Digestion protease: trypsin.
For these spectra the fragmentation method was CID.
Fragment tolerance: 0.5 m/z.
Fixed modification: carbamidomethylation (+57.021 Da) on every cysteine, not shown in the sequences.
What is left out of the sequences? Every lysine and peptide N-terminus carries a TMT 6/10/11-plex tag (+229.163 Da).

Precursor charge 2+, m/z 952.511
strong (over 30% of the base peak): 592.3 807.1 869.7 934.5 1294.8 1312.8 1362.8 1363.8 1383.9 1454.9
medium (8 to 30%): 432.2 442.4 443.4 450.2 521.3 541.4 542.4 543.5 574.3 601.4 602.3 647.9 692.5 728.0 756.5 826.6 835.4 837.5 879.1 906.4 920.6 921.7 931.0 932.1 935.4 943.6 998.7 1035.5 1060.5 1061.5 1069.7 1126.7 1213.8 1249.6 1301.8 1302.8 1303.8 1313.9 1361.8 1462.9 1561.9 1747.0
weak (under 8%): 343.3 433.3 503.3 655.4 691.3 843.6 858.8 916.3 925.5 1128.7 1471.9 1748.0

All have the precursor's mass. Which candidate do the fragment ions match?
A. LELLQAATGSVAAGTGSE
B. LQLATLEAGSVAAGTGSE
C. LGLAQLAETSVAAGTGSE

Best fit: B

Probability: 0.99
Annotation: 450.2 -> y5 | 521.3 -> y6 +A | 592.3 -> y7 +A | 691.3 -> y8 +V | 835.4 -> y10 +GS | 906.4 -> y11 +A | 1035.5 -> y12 +E | 1249.6 -> y14 +TL | 1561.9 -> y17 +QLA | 343.3 -> b1 +L | 655.4 -> b4 +QLA | 756.5 -> b5 +T | 869.7 -> b6 +L | 998.7 -> b7 +E | 1069.7 -> b8 +A | 1126.7 -> b9 +G | 1213.8 -> b10 +S | 1312.8 -> b11 +V | 1383.9 -> b12 +A | 1454.9 -> b13 +A | 432.2 -> y5-H2O | 503.3 -> y6-H2O | 574.3 -> y7-H2O | 1302.8 -> y15-H2O | 1294.8 -> b11-H2O | 443.4 -> a2 | 943.6 -> p-H2O(2+) | 1313.9 -> b11 isotope